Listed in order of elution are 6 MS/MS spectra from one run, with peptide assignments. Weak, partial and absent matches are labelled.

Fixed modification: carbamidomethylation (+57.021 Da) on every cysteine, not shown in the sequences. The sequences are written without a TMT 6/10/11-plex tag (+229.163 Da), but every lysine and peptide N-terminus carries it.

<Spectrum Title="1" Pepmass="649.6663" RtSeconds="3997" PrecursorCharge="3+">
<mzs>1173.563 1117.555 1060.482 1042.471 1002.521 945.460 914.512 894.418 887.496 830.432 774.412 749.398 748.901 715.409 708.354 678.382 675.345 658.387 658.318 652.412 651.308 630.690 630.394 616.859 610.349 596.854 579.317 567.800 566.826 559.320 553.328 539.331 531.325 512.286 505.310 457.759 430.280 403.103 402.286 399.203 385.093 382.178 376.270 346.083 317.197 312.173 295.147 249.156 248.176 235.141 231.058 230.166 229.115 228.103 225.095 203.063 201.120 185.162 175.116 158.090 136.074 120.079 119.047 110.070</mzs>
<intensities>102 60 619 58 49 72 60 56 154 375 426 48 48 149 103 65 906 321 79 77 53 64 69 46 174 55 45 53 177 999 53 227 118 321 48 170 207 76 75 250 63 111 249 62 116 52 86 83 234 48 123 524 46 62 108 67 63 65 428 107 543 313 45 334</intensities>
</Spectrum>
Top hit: SLEVGDN[+0.9840]DLVYISHR, probability 99%
Cleavages seen: 14 of 14
Peaks accounted for:
imm H: 110.070
imm Y: 136.074
y1-NH3: 158.090
y1: 175.116
internal-IS: 201.120
internal-DN[+0.9840]-CO: 203.063
internal-SH: 225.095
internal-EV: 229.115
cleaved tag: 230.166
internal-DN[+0.9840]: 231.058
y2-NH3: 295.147
y2: 312.173
b1: 317.197
internal-DN[+0.9840]D: 346.083
y3-NH3: 382.178
y3: 399.203
a2: 402.286
internal-GDN[+0.9840]D: 403.103
b2: 430.280
y4: 512.286
a3: 531.325
b3: 559.320
a4: 630.394
y5-NH3: 658.318
b4: 658.387
y5: 675.345
b5: 715.409
y6: 774.412
b6: 830.432
y7: 887.496
b7: 945.460
y8: 1002.521
b8-H2O: 1042.471
b8: 1060.482
y9: 1117.555
b9: 1173.563

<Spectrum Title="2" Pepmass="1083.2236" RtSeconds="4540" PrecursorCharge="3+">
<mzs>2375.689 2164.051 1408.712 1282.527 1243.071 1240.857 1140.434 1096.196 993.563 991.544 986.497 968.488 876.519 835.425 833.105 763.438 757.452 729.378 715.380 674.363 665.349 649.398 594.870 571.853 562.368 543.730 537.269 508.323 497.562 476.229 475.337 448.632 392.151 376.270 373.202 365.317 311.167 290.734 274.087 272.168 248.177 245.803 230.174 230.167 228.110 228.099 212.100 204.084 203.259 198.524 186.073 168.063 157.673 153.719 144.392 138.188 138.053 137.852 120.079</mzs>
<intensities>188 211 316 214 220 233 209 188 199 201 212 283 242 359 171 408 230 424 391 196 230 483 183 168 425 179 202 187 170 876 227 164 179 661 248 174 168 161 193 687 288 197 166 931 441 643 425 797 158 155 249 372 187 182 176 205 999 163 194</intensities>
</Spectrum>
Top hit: MN[+0.9840]GRTVGIVGNQPNVASGCLDINSSVK as its M+1 isotope, probability 50%; or MN[+0.9840]GRTVGIVGNQPN[+0.9840]VASGCLDINSSVK, probability 40%
The extra dalton could be deamidation or an isotope peak.
Peaks accounted for under the best match:
cleaved tag: 230.167
internal-PNV: 311.167
y1: 376.270
y2: 475.337
b2: 476.229
y3: 562.368
y4: 649.398
b11^2: 665.349
b12^2: 729.378
y5: 763.438
y6: 876.519
y7: 991.544
y11: 1408.712

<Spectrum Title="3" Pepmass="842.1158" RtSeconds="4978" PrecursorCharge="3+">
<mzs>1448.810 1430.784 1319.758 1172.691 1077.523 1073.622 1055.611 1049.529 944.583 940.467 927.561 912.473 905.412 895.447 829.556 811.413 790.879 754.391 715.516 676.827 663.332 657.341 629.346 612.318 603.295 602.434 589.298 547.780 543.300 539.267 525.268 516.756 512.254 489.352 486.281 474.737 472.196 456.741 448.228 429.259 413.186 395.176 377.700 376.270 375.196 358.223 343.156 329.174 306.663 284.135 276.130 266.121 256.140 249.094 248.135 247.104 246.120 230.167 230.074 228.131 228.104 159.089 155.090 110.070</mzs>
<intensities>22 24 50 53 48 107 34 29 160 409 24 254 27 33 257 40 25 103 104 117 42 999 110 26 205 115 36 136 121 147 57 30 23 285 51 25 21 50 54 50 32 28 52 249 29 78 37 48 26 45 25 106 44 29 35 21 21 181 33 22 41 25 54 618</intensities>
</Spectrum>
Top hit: QAGGNPWHQFVEN[+0.9840]NLILK, probability 95%
Cleavages seen: 17 of 17
Peaks accounted for:
imm H: 110.070
imm W: 159.089
internal-NL: 228.131
internal-N[+0.9840]N: 230.074
cleaved tag: 230.167
internal-QF-CO: 248.135
internal-PW-CO: 256.140
internal-HQ: 266.121
internal-QF: 276.130
internal-PW: 284.135
internal-N[+0.9840]NL: 343.156
b1: 358.223
internal-QFV: 375.196
y1: 376.270
internal-HQF: 413.186
b2: 429.259
internal-EN[+0.9840]NL: 472.196
b3: 486.281
y2: 489.352
internal-HQFV: 512.254
b8^2: 539.267
b4: 543.300
y3: 602.434
b9^2: 603.295
a5: 629.346
b5: 657.341
b10^2: 676.827
y4: 715.516
b6: 754.391
b12^2: 790.879
y5: 829.556
b14^2: 905.412
a7: 912.473
y6-NH3: 927.561
b7: 940.467
y6: 944.583
a8: 1049.529
y7-H2O: 1055.611
y7: 1073.622
b8: 1077.523
y8: 1172.691
y9: 1319.758
y10-NH3: 1430.784

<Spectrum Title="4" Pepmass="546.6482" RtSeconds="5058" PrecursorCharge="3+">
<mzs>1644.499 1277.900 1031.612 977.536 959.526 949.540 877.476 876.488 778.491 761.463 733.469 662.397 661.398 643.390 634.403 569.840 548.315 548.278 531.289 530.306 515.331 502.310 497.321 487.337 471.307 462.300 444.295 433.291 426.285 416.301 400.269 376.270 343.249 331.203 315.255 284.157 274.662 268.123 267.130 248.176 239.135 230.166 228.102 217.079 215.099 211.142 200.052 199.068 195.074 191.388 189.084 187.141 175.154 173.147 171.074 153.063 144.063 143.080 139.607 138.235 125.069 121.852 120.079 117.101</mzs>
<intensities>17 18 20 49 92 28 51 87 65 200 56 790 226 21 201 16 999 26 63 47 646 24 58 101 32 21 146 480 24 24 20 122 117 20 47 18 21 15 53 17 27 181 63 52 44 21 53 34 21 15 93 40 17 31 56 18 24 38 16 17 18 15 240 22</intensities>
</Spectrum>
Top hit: LTAFVN[+0.9840]TLN[+0.9840]GK, probability 99%
Cleavages seen: 10 of 10
Peaks accounted for:
imm F: 120.079
internal-N[+0.9840]T-CO: 189.084
internal-N[+0.9840]T-H2O: 199.068
internal-VN[+0.9840]: 215.099
internal-N[+0.9840]T: 217.079
cleaved tag: 230.166
y3^2: 274.662
a1: 315.255
y4^2: 331.203
b1: 343.249
y1: 376.270
a2: 416.301
b2-H2O: 426.285
y2: 433.291
b2: 444.295
a3: 487.337
b3-H2O: 497.321
b3: 515.331
y3-H2O: 530.306
y3-NH3: 531.289
y3: 548.315
a4: 634.403
y4-H2O: 643.390
y4: 661.398
b4: 662.397
a5: 733.469
b5: 761.463
b6: 876.488
y6: 877.476
a7: 949.540
b7-H2O: 959.526
b7: 977.536

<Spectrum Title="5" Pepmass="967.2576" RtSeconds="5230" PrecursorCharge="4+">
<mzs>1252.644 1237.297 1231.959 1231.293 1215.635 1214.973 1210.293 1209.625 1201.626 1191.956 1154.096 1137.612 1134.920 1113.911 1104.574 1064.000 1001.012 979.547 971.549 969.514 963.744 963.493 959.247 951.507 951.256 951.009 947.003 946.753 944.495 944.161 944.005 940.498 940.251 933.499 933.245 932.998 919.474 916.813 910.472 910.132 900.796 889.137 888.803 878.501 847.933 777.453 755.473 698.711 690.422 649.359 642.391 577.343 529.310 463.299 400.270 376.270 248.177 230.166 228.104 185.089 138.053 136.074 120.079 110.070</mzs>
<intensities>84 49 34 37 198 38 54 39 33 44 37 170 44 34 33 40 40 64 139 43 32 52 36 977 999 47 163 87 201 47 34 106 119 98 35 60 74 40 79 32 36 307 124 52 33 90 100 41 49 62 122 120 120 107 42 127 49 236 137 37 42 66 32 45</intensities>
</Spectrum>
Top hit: GLEILTDM[+15.9949]SRPVQLSDRETLLN[+0.9840]SATTSLNSK as its M+1 isotope, probability 85%; or something else, probability 15%
Cleavages seen: 15 of 30
Peaks accounted for:
cleaved tag: 230.166
y1: 376.270
b2: 400.270
y2: 463.299
b3: 529.310
y3: 577.343
b4: 642.391
y4: 690.422
b5: 755.473
y5: 777.453
y6: 878.501
b22^3: 910.132
b22^3 13C: 910.472
y15^2: 932.998
y15^2 13C: 933.499
precursor-CH4SO^4: 951.009
precursor-CH4SO^4 13C: 951.256
precursor-CH4SO^4 13C2: 951.507
b7: 971.549
y7: 979.547
b16^2: 1001.012
b29^3: 1134.920
y9: 1137.612
y10: 1252.644

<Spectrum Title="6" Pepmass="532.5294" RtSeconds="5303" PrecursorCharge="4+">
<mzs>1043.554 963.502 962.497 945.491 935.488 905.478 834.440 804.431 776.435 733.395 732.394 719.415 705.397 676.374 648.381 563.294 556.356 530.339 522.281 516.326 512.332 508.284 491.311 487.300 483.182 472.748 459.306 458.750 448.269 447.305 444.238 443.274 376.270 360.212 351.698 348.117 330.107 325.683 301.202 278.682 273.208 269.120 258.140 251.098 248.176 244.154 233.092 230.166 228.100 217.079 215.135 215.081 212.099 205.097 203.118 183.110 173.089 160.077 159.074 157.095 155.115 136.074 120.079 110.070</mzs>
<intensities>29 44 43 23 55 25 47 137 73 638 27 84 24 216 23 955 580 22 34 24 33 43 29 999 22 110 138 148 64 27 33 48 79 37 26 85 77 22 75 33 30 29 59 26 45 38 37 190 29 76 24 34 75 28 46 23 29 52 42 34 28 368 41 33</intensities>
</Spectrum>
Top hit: AFDLGATGVMTDYPT[-18.0106]K, probability 90%
Cleavages seen: 14 of 15
Peaks accounted for:
imm F: 120.079
imm Y: 136.074
internal-GV: 157.095
internal-TG: 159.074
internal-AT: 173.089
internal-MT-CO: 205.097
internal-MT-H2O: 215.081
internal-TD: 217.079
cleaved tag: 230.166
internal-MT: 233.092
internal-TGV: 258.140
a1: 273.208
y3^2: 278.682
b1: 301.202
internal-MTD-H2O: 330.107
internal-MTD: 348.117
y4-NH3^2: 351.698
y4^2: 360.212
y1: 376.270
b2: 448.269
y2: 459.306
y3: 556.356
b3: 563.294
a4: 648.381
b4: 676.374
a5: 705.397
y4: 719.415
b5: 733.395
a6: 776.435
b6: 804.431
y5: 834.440
b7: 905.478
y6: 935.488
b8: 962.497
b8 13C: 963.502
b9-H2O: 1043.554

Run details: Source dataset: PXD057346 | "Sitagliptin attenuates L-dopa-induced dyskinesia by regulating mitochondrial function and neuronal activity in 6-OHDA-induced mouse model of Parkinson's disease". In terms of species, the sample is from Mus musculus. For digestion, trypsin was used. Setup: Orbitrap Exploris 240, HCD.